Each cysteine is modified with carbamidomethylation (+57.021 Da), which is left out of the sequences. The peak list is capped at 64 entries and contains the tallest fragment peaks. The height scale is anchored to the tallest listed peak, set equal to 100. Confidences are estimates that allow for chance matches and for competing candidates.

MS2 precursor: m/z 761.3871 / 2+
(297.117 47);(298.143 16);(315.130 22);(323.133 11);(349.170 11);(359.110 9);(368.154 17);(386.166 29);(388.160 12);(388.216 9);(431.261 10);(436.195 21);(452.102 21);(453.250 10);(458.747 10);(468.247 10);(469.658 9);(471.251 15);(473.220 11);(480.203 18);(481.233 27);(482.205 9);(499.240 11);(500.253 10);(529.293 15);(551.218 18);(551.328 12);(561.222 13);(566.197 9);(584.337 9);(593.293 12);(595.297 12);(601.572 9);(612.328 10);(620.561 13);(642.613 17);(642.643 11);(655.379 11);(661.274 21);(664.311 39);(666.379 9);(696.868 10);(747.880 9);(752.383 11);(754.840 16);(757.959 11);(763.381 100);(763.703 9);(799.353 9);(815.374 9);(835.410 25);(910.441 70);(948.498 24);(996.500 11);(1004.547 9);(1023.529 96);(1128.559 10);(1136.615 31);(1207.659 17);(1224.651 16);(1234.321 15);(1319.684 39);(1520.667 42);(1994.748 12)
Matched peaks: 349.170 is y3 +SDK | 436.195 is y4 +S | 664.311 is y6 +ID | 763.381 is y7 +V | 910.441 is y8 +F | 1023.529 is y9 +I | 1136.615 is y10 +I | 1207.659 is y11 +A | 696.868 is y13²⁺ +GQ | 315.130 is b3 +EGQ | 386.166 is b4 +A | 499.240 is b5 +I | 612.328 is b6 +I | 297.117 is b3-H2O | 368.154 is b4-H2O | 481.233 is b5-H2O | 595.297 is b6-NH3 | 471.251 is a5 | 584.337 is a6 | 752.383 is prec-H2O²⁺
Interpretation: EGQAIIFVIDSSDK - 0.99
Elemental formula: C67H108N16O24 | Explained intensity: 50% | Bond coverage: 9 of 13 | Measured neutral mass: 1520.760 Da | Residues whose order the peaks leave open: G2-Q3, I9-D10, S12-K14

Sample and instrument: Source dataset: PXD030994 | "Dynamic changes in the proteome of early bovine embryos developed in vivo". Sample source (organism): Bos taurus. Sample conditions: strain: Holstein (donor dams); material: pooled embryos; setting: developed in vivo; time: 8-12 cell stage. Protein digestion was performed with trypsin. Run on timsTOF Pro.